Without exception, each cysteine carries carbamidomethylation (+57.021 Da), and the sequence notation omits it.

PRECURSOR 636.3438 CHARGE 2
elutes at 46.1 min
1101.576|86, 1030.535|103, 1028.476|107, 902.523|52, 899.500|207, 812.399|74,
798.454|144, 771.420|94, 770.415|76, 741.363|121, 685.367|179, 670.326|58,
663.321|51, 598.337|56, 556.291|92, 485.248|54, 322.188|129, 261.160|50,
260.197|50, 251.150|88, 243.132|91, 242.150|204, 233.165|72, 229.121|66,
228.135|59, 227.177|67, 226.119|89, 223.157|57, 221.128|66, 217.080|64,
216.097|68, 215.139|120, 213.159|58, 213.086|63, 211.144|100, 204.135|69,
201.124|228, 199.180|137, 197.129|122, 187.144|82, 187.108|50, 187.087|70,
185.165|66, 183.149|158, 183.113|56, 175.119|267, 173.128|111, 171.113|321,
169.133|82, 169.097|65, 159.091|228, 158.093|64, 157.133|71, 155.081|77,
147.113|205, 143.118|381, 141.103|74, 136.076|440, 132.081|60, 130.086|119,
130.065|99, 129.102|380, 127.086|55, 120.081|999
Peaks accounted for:
m/z 175.119: y1 +R
m/z 322.188: y2 +F
m/z 598.337: y4 +YL
m/z 685.367: y5 +S
m/z 798.454: y6 +L
m/z 899.500: y7 +T
m/z 1030.535: y8 +M
m/z 1101.576: y9 +A
m/z 171.113: b2 +GL
m/z 242.150: b3 +A
m/z 158.093: y1-NH3
m/z 143.118: a2
m/z 173.128: int LS-CO
m/z 183.113: int LS-H2O
m/z 187.144: int TL-CO
m/z 197.129: int TL-H2O
m/z 201.124: int LS
m/z 215.139: int TL
m/z 233.165: int LF-CO
m/z 261.160: int LF
m/z 120.081: immonium F
m/z 136.076: immonium Y
Possible peptides:
#1 GLAMTLSYLFR (confidence 99%)
Formula: C59H94N14O15S; Calculated mass: 1270.6744 Da; Error: -1.0 ppm; Intensity explained: 54%; Bonds covered: 8 of 10; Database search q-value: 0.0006; Neutral mass: 1270.673 Da

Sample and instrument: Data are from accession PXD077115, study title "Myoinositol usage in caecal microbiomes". Sampled organism(s): Gallus gallus. Proteins were cut into peptides with trypsin. Measured on Q Exactive HF (HCD).